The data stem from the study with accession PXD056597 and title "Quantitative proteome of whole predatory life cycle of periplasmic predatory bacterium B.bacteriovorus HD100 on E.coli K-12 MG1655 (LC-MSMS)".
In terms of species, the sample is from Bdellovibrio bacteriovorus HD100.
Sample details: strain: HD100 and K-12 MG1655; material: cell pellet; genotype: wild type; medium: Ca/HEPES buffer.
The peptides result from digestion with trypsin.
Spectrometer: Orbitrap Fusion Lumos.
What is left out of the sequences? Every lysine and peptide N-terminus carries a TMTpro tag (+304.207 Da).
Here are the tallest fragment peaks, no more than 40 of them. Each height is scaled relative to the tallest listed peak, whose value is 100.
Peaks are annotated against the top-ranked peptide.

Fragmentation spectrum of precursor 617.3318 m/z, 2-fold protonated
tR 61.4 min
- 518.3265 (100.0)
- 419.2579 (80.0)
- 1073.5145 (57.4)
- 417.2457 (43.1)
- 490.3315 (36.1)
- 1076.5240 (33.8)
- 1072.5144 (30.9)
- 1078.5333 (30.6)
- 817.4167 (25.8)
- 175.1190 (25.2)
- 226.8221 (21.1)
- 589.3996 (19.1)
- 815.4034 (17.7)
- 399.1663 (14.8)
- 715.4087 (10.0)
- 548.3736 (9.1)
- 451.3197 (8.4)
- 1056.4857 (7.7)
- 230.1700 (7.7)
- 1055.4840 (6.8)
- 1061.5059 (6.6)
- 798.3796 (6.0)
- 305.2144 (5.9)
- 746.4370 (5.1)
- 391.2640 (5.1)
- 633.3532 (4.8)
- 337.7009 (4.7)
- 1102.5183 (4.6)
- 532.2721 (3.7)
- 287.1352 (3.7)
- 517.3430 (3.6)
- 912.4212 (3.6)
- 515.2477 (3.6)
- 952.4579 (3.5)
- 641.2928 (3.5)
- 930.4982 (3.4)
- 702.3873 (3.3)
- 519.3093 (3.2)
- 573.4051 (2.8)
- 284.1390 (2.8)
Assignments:
- b1, 419.2579
- y3, 417.2457
- b4, 817.4167
- y1, 175.1190
- y6, 815.4034
- int(PWD), 399.1663
- y6-NH3, 798.3796
- whole tag, 305.2144
- a1, 391.2640
- y4, 532.2721
- y2-NH3, 287.1352
- y4-NH3, 515.2477
- int(PWDLE), 641.2928
- b5, 930.4982
- b3, 702.3873
Call: NPWDLER
How sure: almost certain, 99%
Other candidates: none
Modified residues: only the fixed ones; Monoisotopic mass: 1232.6474 Da; Share of listed intensity explained: 37%; Cleavages seen: 5 of 6; Source protein: Glutamyl-tRNA(Gln) amidotransferase subunit A (gatA, Q6MRL7)